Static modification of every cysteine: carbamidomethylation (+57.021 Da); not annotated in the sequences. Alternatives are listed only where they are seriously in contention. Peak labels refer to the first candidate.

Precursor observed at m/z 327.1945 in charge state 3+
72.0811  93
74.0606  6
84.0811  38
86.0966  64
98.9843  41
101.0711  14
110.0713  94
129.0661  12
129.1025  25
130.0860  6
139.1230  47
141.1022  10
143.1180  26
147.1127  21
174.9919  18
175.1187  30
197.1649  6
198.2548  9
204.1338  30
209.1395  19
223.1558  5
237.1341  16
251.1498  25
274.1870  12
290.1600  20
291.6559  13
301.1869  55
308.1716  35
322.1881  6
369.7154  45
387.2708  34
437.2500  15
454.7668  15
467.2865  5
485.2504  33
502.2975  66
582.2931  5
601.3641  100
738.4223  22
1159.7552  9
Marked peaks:
m/z 175.1187: y1
m/z 274.1870: y2
m/z 387.2708: y3
m/z 502.2975: y4
m/z 601.3641: y5
m/z 301.1869: y5++
m/z 738.4223: y6
m/z 369.7154: y6++
m/z 454.7668: y8++
m/z 129.0661: b2
m/z 101.0711: a2
m/z 209.1395: internal HV-CO
m/z 223.1558: internal LH-CO
m/z 237.1341: internal HV
m/z 251.1498: internal LH
m/z 308.1716: internal GLH
m/z 72.0811: immonium V
m/z 86.0966: immonium L/I
m/z 110.0713: immonium H
Suggested sequence: AGLHVDLVR
Estimated confidence: near certain
Calculated monoisotopic mass: 978.5611 Da
Matched intensity: 66%
Protein match: 5-methyltetrahydropteroyltriglutamate--homocysteine S-methyltransferase (SMACR_05345, A0A8S8ZWH3)
Protein's organism: Sordaria macrospora
Cleavage: one end was not made by the enzyme
Residues whose order the peaks leave open: none

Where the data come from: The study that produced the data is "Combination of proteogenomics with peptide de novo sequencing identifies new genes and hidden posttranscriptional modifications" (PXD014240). The specimen is from Sordaria macrospora. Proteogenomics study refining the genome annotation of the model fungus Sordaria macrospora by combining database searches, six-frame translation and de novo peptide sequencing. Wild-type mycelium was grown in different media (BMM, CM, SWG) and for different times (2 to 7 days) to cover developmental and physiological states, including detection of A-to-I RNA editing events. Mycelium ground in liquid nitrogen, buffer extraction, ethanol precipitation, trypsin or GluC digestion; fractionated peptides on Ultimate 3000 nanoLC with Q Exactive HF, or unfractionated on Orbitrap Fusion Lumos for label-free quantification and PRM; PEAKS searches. The sample: strain: R19027 (wild type); genotype: wild type; genome: PRJNA391581; material: mycelium; time: 7 days; medium: BMM liquid medium; method: trypsin digestion, pH 8. The peptides come from proteins digested with trypsin.